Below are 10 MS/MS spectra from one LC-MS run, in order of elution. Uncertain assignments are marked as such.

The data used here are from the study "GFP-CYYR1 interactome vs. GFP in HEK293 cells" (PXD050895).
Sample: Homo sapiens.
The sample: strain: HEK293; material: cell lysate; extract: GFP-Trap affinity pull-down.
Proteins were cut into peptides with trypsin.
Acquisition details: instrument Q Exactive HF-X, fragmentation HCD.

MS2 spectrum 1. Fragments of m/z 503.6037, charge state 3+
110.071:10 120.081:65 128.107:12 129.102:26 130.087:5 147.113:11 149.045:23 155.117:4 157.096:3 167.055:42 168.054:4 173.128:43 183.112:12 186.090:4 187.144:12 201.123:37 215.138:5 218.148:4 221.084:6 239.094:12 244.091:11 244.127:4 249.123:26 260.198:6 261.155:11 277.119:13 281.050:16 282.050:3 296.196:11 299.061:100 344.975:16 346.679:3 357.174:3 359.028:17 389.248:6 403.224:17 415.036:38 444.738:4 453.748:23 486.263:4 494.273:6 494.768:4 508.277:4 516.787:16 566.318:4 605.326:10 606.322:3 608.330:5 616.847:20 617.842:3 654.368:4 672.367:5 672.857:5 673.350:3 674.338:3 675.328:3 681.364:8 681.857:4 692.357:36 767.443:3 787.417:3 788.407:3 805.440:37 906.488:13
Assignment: FETVHQIHKQNK
Confidence in the match: confident
Also possible: none found
Protein match: 55 kDa erythrocyte membrane protein (MPP1, Q00013); Observed mass: 1507.789 Da
Peaks accounted for: 110.07 is immonium H, 120.08 is immonium F, 129.10 is y1-18, 130.09 is y1-17, 147.11 is y1, 244.13 is y2-17, 249.12 is a2, 261.16 is y2, 277.12 is b2, 508.28 is y8-17^2, 516.79 is y8^2, 566.32 is y9^2, 608.33 is y10-17^2, 616.85 is y10^2, 654.37 is y5, 672.37 is y11-18^2, 681.36 is y11^2, 681.86 is b11^2, 767.44 is y6
Another precursor seems to contribute: VTLSTDKNK, charge 2, m/z 503.28; its peaks: 201.12 is b2, 389.25 is y3, 605.33 is y5, 692.36 is y6, 805.44 is y7, 906.49 is y8

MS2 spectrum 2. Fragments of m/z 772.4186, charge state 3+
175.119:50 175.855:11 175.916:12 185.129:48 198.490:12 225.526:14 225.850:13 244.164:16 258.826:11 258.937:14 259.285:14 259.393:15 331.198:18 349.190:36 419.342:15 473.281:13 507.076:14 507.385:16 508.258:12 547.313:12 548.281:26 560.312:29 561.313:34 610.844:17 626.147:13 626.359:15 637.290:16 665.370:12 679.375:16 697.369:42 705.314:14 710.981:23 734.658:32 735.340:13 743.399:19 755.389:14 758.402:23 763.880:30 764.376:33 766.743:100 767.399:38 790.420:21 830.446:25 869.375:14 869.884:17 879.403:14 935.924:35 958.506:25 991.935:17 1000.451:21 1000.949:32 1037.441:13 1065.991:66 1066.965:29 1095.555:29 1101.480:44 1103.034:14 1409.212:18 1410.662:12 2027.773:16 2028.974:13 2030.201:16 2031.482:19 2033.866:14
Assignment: RRLEQSTLHVHQSQQQALR
Confidence in the match: probable
Also possible: none found
Protein match: GH3 domain-containing protein (GHDC, Q8N2G8); Observed mass: 2314.234 Da
Peaks accounted for: 175.12 is y1, 548.28 is y9^2, 561.31 is b9^2, 610.84 is b10^2, 679.38 is b11^2, 743.40 is b12^2, 766.74 is precursor-17^3, 830.45 is y7, 958.51 is y8, 1095.56 is y9

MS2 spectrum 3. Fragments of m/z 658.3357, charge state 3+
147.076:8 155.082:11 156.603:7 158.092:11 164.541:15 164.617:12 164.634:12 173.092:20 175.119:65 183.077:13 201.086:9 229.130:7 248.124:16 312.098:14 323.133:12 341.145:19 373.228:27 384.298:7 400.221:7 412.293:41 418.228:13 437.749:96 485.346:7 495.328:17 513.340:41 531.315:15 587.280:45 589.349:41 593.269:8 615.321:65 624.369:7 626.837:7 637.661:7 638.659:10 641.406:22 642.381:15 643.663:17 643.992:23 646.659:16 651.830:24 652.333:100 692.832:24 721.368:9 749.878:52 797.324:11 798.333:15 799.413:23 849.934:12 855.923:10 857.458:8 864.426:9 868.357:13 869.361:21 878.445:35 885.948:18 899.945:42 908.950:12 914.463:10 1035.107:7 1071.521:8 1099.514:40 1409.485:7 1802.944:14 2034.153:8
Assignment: EAGTVGRGGGQEERPFVAR
Confidence in the match: probable
Also possible: none found
Protein match: Ketosamine-3-kinase (FN3KRP, Q9HA64); Observed mass: 1971.985 Da
Peaks accounted for: 158.09 is y1-17, 173.09 is a2, 175.12 is y1, 183.08 is b2-18, 201.09 is b2, 229.13 is y2-17, 341.15 is b4-18, 373.23 is y6^2, 437.75 is y7^2, 589.35 is y5, 615.32 is y18^3, 651.83 is y12^2, 652.33 is precursor-18^3, 692.83 is b14^2, 721.37 is y13-17^2, 749.88 is y14-17^2, 799.41 is y15-17^2, 849.93 is y16-17^2, 857.46 is y7-17, 864.43 is b17^2, 878.45 is y17-17^2, 899.95 is b18^2, 1071.52 is a12, 1099.51 is b12

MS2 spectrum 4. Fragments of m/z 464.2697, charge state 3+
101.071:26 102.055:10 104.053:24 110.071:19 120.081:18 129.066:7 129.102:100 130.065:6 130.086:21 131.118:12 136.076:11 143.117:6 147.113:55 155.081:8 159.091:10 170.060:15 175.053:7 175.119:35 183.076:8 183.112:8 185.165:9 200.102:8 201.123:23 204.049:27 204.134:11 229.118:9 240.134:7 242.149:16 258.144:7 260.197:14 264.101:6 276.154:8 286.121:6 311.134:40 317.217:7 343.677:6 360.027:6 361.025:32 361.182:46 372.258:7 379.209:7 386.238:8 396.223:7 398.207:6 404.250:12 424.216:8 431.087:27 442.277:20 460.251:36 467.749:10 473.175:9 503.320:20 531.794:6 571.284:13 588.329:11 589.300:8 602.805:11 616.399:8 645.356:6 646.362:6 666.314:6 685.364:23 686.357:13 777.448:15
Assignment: VEASKVPEYIKK
Confidence in the match: probable
Also possible: none found
Protein match: PHD finger protein 10 (PHF10, Q8WUB8); Observed mass: 1389.787 Da
Peaks accounted for: 102.06 is immonium E, 129.10 is y1-18, 130.09 is y1-17, 136.08 is immonium Y, 147.11 is y1, 201.12 is a2, 229.12 is b2, 258.14 is b5^2, 646.36 is y11^2, 777.45 is y6

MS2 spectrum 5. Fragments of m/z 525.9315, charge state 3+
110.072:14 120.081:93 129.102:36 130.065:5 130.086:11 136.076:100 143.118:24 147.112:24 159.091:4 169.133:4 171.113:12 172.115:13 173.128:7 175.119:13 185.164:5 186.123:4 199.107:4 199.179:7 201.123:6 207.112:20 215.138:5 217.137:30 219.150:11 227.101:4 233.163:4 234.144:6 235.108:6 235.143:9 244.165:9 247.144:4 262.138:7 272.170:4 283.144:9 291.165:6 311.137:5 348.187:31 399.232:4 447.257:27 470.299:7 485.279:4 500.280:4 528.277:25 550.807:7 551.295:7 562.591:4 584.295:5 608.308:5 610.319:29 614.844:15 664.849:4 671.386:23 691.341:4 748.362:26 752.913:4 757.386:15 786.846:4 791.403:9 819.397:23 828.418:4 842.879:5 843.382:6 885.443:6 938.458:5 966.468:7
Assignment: RLEEYGAFYVGGSK
Confidence in the match: confident
Also possible: none found
Protein match: 2-(3-amino-3-carboxypropyl)histidine synthase subunit 2 (DPH2, Q9BQC3); Observed mass: 1574.773 Da
Peaks accounted for: 120.08 is immonium F, 129.10 is y1-18, 130.09 is y1-17, 136.08 is immonium Y, 147.11 is y1, 234.14 is y2, 283.14 is int. FY-28, 291.17 is y3, 311.14 is int. FY, 348.19 is y4, 399.23 is b3, 447.26 is y5, 500.28 is a4, 528.28 is b4, 610.32 is y6, 691.34 is b5, 748.36 is b6, 757.39 is y7, 791.40 is a7, 819.40 is b7, 828.42 is y8, 885.44 is y9, 966.47 is b8

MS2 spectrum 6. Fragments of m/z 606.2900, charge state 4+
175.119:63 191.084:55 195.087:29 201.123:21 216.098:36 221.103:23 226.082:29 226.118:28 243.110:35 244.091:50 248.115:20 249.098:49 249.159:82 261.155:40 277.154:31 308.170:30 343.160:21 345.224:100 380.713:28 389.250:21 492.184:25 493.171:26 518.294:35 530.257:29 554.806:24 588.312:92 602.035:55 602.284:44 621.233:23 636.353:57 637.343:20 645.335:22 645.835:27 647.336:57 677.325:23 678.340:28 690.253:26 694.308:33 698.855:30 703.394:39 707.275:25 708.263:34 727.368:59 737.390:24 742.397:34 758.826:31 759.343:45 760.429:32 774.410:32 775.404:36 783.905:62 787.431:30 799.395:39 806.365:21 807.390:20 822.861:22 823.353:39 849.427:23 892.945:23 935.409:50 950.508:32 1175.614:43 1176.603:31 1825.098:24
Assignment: QHEDQSMIGHLQEELEEKNK
Confidence in the match: confident
Also possible: none found
Protein match: Golgin subfamily A member 4 (GOLGA4, Q13439); Observed mass: 2421.131 Da
Peaks accounted for: 248.12 is b2-18, 249.10 is b2-17, 261.16 is y2, 308.17 is int. IGH, 380.71 is y6^2, 389.25 is y3, 492.18 is b4-18, 493.17 is b4-17, 518.29 is y4, 602.04 is precursor-17^4, 602.28 is precursor-17^4 M+1, 621.23 is b5-17, 647.34 is y5, 694.31 is b12-17^2, 698.86 is y11^2, 707.28 is b6-18, 708.26 is b6-17, 727.37 is y12^2, 742.40 is y6-18, 758.83 is b13-17^2, 759.34 is b19^3, 760.43 is y6, 775.40 is y13-17^2, 783.91 is y13^2, 822.86 is b14-18^2, 823.35 is b14-17^2, 849.43 is y14^2, 892.95 is y15^2

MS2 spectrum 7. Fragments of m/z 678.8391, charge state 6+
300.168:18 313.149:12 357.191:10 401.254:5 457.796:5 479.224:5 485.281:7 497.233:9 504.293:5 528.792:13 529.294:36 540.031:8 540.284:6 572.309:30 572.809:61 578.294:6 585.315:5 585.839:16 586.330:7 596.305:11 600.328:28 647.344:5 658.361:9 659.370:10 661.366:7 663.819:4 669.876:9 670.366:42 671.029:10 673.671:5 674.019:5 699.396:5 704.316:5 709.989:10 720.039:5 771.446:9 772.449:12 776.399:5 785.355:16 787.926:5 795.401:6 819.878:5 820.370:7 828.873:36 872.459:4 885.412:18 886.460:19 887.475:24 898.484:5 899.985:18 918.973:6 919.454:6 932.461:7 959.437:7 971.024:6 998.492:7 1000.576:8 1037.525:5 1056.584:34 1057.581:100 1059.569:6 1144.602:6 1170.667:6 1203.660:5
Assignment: AAPQSPSVPKKPGPPVLSSDPNM[Oxidation]LSNEEAGHHFEQMLK
Confidence in the match: possible
Also possible: none found
Observed mass: 4066.991 Da
Peaks accounted for: 585.84 is b12-18^2, 586.33 is b12-17^2, 663.82 is y11^2, 709.99 is y18^3, 785.36 is y13^2, 795.40 is y6, 828.87 is y14^2, 885.41 is y15^2, 932.46 is y7, 971.02 is b20^2, 1170.67 is b12-18

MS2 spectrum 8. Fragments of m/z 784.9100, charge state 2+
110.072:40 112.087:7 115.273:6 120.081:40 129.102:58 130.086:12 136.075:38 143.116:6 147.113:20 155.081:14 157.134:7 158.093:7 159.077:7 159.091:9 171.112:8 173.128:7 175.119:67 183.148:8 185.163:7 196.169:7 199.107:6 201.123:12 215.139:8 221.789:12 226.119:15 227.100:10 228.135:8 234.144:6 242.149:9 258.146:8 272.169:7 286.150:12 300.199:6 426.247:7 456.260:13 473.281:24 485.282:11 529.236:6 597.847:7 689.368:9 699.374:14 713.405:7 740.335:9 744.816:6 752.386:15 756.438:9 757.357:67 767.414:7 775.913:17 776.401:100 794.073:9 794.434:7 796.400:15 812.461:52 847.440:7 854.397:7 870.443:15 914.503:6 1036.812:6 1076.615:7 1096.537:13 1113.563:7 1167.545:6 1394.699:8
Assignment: RLGEWDLPEAVQR
Confidence in the match: probable
Also possible: none found
Protein match: Threonine--tRNA ligase, mitochondrial (TARS2, Q9BW92); Observed mass: 1567.805 Da
Peaks accounted for: 112.09 is immonium R-17, 143.12 is int. LG-28, 158.09 is y1-17, 159.09 is immonium W, 171.11 is int. LG, 175.12 is y1, 199.11 is int. PE-28, 227.10 is int. PE, 228.14 is int. VQ, 286.15 is y2-17, 456.26 is b4, 473.28 is y4, 699.37 is y6, 740.34 is b6-17, 757.36 is b6, 776.40 is precursor-17^2, 812.46 is y7, 870.44 is b7, 1096.54 is b9, 1113.56 is y9, 1394.70 is b12

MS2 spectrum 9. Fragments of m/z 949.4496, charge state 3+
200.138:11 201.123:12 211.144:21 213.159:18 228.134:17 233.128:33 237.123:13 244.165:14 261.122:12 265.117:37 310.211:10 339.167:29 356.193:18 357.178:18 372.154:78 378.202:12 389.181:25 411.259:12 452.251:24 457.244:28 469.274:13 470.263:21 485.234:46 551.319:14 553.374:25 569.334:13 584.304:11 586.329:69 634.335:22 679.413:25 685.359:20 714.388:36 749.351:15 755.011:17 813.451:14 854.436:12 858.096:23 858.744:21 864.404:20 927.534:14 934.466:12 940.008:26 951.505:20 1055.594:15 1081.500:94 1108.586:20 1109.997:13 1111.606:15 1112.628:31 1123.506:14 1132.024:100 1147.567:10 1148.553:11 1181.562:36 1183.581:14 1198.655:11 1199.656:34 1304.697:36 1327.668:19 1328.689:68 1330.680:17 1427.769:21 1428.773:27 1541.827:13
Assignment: [Gln->pyro-Glu]-QYPLVTPNEERNVMEEGKDFQPSR
Confidence in the match: probable
Also possible: none found
Protein match: Coatomer subunit beta' (COPB2, P35606); Observed mass: 2845.327 Da
Peaks accounted for: 310.21 is int. PLV, 372.15 is b3, 411.26 is int. PLVT, 457.24 is a4, 485.23 is b4, 584.30 is b5, 634.34 is y5, 685.36 is b6, 749.35 is y6, 934.47 is y8, 1081.50 is y18^2, 1123.51 is y19-17^2, 1132.02 is y19^2, 1181.56 is y20^2

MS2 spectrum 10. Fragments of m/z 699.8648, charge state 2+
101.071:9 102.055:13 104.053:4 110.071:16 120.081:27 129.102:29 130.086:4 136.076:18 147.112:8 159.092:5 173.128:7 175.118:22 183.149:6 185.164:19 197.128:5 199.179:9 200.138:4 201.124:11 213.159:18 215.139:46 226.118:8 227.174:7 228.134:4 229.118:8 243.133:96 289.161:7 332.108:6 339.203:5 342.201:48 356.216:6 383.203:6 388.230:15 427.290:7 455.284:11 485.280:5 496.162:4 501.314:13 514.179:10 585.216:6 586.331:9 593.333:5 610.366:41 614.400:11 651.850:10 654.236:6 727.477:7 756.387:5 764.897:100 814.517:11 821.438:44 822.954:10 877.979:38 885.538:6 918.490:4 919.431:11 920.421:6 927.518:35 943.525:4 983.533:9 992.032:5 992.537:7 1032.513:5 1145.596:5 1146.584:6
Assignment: [Gln->pyro-Glu]-QATDDASLLIVNR
Confidence in the match: probable
Also possible: none found
Protein match: E3 ubiquitin-protein ligase BRE1A (RNF20, Q5VTR2); Observed mass: 1397.715 Da
Peaks accounted for: 101.07 is immonium Q, 175.12 is y1, 289.16 is y2, 388.23 is y3, 496.16 is b5-18, 501.31 is y4, 514.18 is b5, 585.22 is b6, 614.40 is y5, 654.24 is b7-18, 727.48 is y6, 814.52 is y7, 885.54 is y8, 983.53 is y9-17